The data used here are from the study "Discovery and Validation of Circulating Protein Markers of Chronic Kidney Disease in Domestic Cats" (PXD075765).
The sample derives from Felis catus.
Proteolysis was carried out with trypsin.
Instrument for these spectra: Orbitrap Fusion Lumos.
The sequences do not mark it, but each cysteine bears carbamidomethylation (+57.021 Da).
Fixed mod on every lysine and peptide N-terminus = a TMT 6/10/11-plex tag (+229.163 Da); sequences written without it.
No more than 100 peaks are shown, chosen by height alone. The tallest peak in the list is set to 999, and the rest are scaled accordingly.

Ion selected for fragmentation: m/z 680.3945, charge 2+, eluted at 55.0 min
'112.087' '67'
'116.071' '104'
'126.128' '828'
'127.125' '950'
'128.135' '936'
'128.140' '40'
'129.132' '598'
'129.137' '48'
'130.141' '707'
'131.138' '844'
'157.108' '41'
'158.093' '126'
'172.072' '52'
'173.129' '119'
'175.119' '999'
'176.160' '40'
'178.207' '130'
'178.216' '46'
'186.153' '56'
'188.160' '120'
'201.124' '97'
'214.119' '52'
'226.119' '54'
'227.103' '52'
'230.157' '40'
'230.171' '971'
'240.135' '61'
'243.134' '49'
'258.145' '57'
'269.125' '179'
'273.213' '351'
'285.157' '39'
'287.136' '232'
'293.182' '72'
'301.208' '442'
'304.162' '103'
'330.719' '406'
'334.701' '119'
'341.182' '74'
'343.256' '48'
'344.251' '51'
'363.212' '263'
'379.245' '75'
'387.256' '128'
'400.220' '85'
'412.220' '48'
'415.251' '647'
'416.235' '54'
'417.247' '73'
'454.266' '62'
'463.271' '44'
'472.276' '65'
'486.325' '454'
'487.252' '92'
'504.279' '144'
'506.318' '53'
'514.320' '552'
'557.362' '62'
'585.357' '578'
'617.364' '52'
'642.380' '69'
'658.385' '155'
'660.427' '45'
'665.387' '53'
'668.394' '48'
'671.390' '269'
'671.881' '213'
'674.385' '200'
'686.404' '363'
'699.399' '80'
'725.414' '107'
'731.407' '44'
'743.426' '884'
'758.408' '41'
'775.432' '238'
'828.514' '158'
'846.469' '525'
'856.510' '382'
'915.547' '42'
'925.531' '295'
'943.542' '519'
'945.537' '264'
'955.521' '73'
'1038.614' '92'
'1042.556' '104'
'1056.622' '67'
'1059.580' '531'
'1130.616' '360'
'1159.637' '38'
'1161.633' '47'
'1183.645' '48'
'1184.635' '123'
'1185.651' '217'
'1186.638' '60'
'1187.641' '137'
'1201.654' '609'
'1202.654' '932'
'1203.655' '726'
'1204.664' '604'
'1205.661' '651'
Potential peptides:
- ANVATGISIER	99%
PTMs: only the fixed ones | Formula: C55[13C]4H103N16[15N]O19 | Monoisotopic mass: 1358.7721 Da | Bonds covered: 10 of 10 | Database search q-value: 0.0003 | From protein: Vitellogenin domain-containing protein (APOB, A0ABI7X5H2) | Residues whose order the peaks leave open: none
Identified fragments: 175.12 = y1+; 230.17 = whole tag; 127.13 = reporter; 128.14 = reporter; 743.43 = b6+; 131.14 = reporter; 126.13 = reporter; 130.14 = reporter; 415.25 = b2+; 129.13 = reporter; 585.36 = b4+; 514.32 = b3+; 1059.58 = y10+; 846.47 = y8+; 943.54 = b8+; 486.33 = a3+; 301.21 = b1+; 856.51 = b7+; 686.40 = b5+; 273.21 = a1+; 925.53 = b8-H2O+; 671.39 = p-H2O++; 945.54 = y9+; 775.43 = y7+; 287.14 = y2-NH3+; 671.88 = p-NH3++; 674.39 = y6+; 828.51 = a7+; 504.28 = y4+; 387.26 = a2+; 158.09 = y1-NH3+; 173.13 = int. IS-CO; 725.41 = b6-H2O+; 1042.56 = y10-NH3+; 304.16 = y2+; 201.12 = int. IS; 487.25 = y4-NH3+; 1038.61 = b9-H2O+; 400.22 = y3-NH3+; 417.25 = y3+; 1056.62 = b9+; 112.09 = immonium R-NH3; 557.36 = a4+; 240.14 = int. GIS-H2O; 258.15 = int. GIS; 214.12 = int. NV; 617.36 = y5+; 243.13 = int. IE; 668.39 = b5-H2O+; 129.14 = reporter; 915.55 = a8+; 157.11 = y1-H2O+; 758.41 = y7-NH3+; 128.14 = reporter; 285.16 = int. NVA